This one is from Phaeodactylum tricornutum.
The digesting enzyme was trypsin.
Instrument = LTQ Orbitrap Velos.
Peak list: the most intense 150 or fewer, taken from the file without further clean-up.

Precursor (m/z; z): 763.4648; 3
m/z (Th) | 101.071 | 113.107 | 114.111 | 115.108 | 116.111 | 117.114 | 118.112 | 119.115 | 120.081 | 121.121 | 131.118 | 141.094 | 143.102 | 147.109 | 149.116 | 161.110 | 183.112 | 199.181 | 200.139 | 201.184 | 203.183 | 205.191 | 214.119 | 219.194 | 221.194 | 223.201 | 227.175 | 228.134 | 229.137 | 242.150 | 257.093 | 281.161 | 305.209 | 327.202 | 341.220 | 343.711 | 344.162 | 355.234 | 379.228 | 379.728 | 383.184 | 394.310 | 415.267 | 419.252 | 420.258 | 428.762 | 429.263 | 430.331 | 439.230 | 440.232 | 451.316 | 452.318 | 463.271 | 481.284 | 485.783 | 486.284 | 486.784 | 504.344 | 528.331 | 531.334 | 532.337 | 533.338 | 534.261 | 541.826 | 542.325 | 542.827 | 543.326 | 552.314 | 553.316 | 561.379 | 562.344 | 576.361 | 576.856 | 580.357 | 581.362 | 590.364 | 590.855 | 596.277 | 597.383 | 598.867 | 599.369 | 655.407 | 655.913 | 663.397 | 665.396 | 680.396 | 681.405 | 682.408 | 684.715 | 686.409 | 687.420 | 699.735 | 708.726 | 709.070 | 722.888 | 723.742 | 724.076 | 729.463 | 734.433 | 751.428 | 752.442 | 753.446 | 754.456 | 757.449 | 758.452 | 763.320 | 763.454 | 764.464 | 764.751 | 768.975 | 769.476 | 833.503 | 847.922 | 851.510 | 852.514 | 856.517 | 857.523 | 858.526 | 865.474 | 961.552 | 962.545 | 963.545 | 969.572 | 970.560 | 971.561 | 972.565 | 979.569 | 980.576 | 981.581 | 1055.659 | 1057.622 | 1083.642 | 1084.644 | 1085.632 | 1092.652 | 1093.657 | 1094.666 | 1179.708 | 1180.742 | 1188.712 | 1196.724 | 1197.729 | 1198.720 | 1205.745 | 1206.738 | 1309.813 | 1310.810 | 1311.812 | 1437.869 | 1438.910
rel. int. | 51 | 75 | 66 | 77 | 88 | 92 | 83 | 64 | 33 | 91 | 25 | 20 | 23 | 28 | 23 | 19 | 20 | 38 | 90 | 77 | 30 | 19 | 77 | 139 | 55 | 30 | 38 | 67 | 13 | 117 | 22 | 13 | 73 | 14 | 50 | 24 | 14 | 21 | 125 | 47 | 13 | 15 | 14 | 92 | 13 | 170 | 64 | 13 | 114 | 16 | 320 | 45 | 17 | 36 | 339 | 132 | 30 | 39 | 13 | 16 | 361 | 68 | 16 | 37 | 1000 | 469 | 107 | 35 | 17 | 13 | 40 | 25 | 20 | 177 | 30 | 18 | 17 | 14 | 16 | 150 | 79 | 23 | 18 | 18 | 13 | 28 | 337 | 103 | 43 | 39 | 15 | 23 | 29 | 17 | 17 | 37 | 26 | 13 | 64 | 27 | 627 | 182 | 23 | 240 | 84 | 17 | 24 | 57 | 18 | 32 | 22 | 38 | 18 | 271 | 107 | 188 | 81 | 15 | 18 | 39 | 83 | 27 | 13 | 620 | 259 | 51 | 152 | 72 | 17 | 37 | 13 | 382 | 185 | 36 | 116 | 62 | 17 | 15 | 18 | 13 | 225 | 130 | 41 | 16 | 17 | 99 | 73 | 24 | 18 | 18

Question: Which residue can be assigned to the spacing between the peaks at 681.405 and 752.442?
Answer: The gap amounts to 71.037; the matching residue is alanine (A) at residue mass 71.037.

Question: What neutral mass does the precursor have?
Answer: Subtract 1.00728 from the m/z and multiply the result by 3: 2287.373 Da.

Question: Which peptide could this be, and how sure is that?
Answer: (+304.21)-NLPGAVNLLLQVATEK(+304.21)
Reliability: 99%
Alternative assignments: nothing close

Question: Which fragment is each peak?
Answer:
y4 752.44
b7 970.56
b8 1083.64
b2 532.34
y3 681.41
y1 451.32
y5 851.51
b7+i 971.56
b5 757.45
b9 1196.72
b6 856.52
b8+i 1084.64
y4+i 753.45
y2 580.36
y6 979.57
b9+i 1197.73
int(LQ) 242.15
y7 1092.65
int(PGAVN) 439.23
y5+i 852.51
y3+i 682.41
b10 1309.81
tag reporter 117.11
b1 419.25
tag reporter 121.12
int(NL-28) 200.14
tag reporter 116.11
b5+i 758.45
y6-17 962.55
tag reporter 118.11
b6+i 857.52
int(VN) 214.12
tag reporter 115.11
tag reporter 113.11
intact tag 305.21
b10+i 1310.81
y6+i 980.58
b2+i 533.34
int(NL) 228.13
tag reporter 114.11
y4-18 734.43
tag reporter 119.12
y7+i 1093.66
b7+2i 972.57
Imm-Q 101.07
y1+i 452.32
y2-18 562.34
y6-18 961.55
b4 686.41
a2 504.34
int(LL-28) 199.18
int(LL) 227.18
y5-18 833.50
y6-18^2 481.28
int(PGAVNL) 552.31
y2+i 581.36
y6-17+i 963.55
b10+2i 1311.81
y4+2i 754.46
int(LLQ) 355.23
b11 1437.87
y3-18 663.40
y6+2i 981.58
int(PGAVNL)+i 553.32
y7+2i 1094.67
y8+i 1206.74
y8 1205.75
int(PGAVN)+i 440.23
b9-17 1179.71
b6+2i 858.53
int(VNL) 327.20
y8-17 1188.71
int(NL)+i 229.14
b1+i 420.26

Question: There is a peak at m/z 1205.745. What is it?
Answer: That peak, m/z 1205.745, is y8: the last 8 residues (LLQVATEK), charge 1+.

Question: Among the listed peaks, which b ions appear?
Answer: b1, b2, b4, b5, b6, b7, b8, b9, b10 and b11.